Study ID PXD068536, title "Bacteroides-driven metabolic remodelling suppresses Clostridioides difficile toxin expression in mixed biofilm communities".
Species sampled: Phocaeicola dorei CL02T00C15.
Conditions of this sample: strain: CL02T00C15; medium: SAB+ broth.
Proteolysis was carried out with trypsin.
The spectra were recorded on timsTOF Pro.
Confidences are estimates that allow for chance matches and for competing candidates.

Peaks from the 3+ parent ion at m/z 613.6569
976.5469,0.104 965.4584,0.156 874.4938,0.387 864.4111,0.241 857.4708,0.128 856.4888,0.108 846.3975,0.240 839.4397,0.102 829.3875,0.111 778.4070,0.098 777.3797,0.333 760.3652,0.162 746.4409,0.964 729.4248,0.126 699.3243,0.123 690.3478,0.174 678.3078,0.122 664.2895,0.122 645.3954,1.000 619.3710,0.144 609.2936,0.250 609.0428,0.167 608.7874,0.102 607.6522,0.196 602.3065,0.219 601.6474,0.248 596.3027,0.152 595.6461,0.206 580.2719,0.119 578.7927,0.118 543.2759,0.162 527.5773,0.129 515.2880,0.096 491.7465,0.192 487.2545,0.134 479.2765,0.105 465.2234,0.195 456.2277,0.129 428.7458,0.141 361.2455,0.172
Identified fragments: 361.25 y3 | 645.40 y6 | 746.44 y7 | 874.49 y8 | 543.28 b5 | 690.35 b6 | 777.38 b7 | 864.41 b8 | 965.46 b9 | 856.49 y8-H2O | 857.47 y8-NH3 | 428.75 y8-H2O++ | 479.28 y9-H2O++ | 846.40 b8-H2O | 607.65 parent-H2O+++
Proposed peptide: LKDGEFSSTQTGNITIK
Assignment confidence: 0.99
Could also be: none found
Molecular formula: C79H131N21O29
Monoisotopic mass: 1837.9422 Da
Intensity explained: 55%
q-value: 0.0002
Order not fixed by the main ion series: L1-E5, G12-I14, T15-K17